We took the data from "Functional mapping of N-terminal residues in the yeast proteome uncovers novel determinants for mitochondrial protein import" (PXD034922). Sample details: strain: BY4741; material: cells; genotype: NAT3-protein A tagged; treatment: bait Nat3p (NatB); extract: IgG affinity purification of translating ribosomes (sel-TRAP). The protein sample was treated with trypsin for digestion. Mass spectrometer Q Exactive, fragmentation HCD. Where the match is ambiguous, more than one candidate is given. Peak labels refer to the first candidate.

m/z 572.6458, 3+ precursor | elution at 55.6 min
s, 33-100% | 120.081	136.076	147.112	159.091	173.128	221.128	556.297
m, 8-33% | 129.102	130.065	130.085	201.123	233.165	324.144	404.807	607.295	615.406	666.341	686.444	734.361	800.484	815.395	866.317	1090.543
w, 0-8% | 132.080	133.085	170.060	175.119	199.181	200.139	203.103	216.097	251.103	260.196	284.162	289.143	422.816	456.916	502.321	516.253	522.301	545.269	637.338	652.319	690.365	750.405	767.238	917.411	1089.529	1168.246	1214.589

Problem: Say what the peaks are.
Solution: [(147.112, "y1"), (260.196, "y2"), (502.321, "y4"), (615.406, "y5"), (686.444, "y6"), (800.484, "y7"), (324.144, "b2"), (652.319, "b5"), (1214.589, "b10"), (129.102, "y1-H2O"), (130.085, "y1-NH3"), (136.076, "imm. Y"), (159.091, "imm. W")]

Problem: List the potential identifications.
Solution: WHNITYTNAIEILK, 0.90

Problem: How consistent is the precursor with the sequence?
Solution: The computed m/z is 572.6420; the error is therefore +6.6 ppm.